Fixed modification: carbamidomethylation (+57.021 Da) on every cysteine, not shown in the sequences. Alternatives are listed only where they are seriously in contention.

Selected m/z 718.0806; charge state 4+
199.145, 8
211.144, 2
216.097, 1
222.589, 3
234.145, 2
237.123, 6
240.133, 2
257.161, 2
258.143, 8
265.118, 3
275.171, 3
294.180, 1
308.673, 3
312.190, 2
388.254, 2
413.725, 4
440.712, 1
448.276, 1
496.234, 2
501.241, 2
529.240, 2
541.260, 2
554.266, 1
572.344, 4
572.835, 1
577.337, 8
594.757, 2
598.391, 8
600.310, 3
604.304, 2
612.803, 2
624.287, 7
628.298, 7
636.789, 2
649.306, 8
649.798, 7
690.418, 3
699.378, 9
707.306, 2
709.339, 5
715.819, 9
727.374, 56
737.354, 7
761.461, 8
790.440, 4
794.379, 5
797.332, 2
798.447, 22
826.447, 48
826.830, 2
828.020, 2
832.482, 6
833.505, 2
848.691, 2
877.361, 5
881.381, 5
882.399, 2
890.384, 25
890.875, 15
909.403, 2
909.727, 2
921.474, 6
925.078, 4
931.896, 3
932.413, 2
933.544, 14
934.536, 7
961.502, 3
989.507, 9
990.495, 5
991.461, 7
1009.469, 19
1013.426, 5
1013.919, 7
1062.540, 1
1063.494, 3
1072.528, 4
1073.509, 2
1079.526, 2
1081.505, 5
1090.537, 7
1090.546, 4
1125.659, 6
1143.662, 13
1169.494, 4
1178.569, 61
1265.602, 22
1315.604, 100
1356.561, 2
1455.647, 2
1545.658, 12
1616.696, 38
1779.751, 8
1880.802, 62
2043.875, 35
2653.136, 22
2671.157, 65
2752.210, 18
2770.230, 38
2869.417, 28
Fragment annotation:
mz,ion
199.145,b2
211.144,PL internal
237.123,YT-CO internal
257.161,y2-H2O
258.143,y2-NH3
265.118,YT internal
275.171,y2
388.254,y3
413.725,b7(2+)
529.240,DREQ internal
598.391,y5
699.378,a6
707.306,y12-NH3(2+)
715.819,y12(2+)
727.374,b6
761.461,y6
798.447,a7
826.447,b7
881.381,y15-H2O(2+)
890.384,y15(2+)
931.896,y16-H2O(2+)
933.544,y8
989.507,b8
1013.426,y17-H2O(2+)
1013.919,y17-NH3(2+)
1072.528,b9-H2O
1090.546,b9
1545.658,y13
1616.696,y14
1779.751,y15
1880.802,y16
2043.875,y17
2653.136,y22-H2O
2671.157,y22
2752.210,y23-H2O
2770.230,y23
Top candidate: VVDREQVYTYADDPCSATYPLIQK and a calcium ion in place of two protons (+37.947 Da), position not fixed by the fragments
P(correct): 90%

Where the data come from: Taxonomy: Arabidopsis thaliana. The digestion used trypsin. Source instrument: Q Exactive HF. Note that fragments of known charge are reported as if singly charged.